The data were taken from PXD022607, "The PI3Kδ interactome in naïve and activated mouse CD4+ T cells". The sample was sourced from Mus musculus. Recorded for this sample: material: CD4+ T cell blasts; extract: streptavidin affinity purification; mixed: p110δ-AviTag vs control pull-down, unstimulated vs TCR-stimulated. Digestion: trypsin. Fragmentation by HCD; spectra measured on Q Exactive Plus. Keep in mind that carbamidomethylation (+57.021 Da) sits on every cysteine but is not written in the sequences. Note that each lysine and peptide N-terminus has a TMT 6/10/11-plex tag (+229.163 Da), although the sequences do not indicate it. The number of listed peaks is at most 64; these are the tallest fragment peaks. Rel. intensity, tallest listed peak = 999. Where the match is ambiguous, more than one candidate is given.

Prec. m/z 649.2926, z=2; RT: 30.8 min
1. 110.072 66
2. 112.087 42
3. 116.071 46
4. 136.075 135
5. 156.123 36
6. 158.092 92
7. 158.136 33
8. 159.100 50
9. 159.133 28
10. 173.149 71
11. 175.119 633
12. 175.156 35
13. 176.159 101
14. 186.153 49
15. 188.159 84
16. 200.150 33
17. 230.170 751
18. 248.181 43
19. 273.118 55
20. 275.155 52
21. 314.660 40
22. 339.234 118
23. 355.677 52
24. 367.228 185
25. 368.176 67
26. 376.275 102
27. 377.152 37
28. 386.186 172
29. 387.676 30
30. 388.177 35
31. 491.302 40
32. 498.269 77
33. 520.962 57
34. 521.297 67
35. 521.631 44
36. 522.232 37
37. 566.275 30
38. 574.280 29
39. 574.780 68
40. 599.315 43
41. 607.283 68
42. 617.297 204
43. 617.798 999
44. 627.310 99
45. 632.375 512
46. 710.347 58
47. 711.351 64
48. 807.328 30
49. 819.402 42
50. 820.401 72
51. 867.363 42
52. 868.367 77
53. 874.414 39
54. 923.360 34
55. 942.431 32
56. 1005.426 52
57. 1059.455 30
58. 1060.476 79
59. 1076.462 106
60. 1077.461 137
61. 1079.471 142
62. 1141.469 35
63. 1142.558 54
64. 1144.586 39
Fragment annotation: y1 = 175.119, b1 = 367.228, b2 = 498.269, b3 = 627.310, b4++ = 387.676, y1-NH3 = 158.092, y2-NH3 = 273.118, y5-CH4SO = 607.283, y7-CH4SO = 867.363, b4-CH4SO = 710.347, a1 = 339.234, a3 = 599.315, parent-CH4SO++ = 617.297, immonium H = 110.072, immonium R-NH3 = 112.087, immonium Y = 136.075, intact tag = 230.170
Matches:
* HMEM[+15.9949]YADR - 0.98
Modified residues: oxidation on M4; Molecular formula: C51[13C]4H85N14[15N]O17S2; Theoretical neutral mass: 1296.5794 Da; Explained intensity: 40%; Backbone bonds with an ion: 5 of 7; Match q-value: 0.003; Protein: Acetyl-CoA carboxylase 1 (Acaca, Q5SWU9); Neutral mass: 1296.571 Da; Order not shown by the fragments: Y5-D7